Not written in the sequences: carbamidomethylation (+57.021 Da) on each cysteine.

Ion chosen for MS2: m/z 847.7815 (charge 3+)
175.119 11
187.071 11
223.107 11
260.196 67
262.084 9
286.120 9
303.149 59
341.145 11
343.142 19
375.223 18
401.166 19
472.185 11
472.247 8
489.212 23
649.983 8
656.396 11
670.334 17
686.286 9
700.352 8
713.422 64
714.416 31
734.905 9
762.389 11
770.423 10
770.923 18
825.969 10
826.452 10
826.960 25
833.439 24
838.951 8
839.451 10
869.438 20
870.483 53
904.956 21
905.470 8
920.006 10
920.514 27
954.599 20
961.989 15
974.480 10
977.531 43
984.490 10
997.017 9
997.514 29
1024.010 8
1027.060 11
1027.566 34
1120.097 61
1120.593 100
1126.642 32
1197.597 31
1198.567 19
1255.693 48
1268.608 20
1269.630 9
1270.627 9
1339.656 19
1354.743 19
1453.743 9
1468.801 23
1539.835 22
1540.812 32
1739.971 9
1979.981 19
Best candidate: [Carbamyl]-MKGEVDVSLANVEGDLKGPALDIK
Match confidence: likely, 75%
Not ruled out: MK[Carbamyl]GEVDVSLANVEGDLKGPALDIK (long shot, 20%)
Same sequence; the site is what is uncertain.
Peak identities for the leading candidate: y2 +IK at 260.196, y3 +D at 375.223, y6 +PAL at 656.396, y7 +G at 713.422, y9 +LK at 954.599, y11 +GD at 1126.642, y12 +E at 1255.693, y13 +V at 1354.743, y14 +N at 1468.801, y14^2 at 734.905, y15 +A at 1539.835, y15^2 at 770.423, y16^2 +L at 826.960, y17 +S at 1739.971, y17^2 at 870.483, y18^2 +V at 920.006, y19^2 +D at 977.531, y20^2 +V at 1027.060, y22^2 +GE at 1120.097, b2 +[Carbamyl]-MK at 303.149, b4 +GE at 489.212, b2-NH3 at 286.120, b3-NH3 at 343.142, b4-NH3 at 472.185, b6-NH3 at 686.286, b9-H2O at 984.490, b12-NH3 at 1269.630, int. GE at 187.071, int. GEVD at 401.166, y15^2 M+1 at 770.923, y22^2 M+1 at 1120.593, b12-NH3 M+1 at 1270.627

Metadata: Source species: Homo sapiens. The sample: strain: LoVo. Peptides were generated by digestion with trypsin. The peptide ions were fragmented by HCD.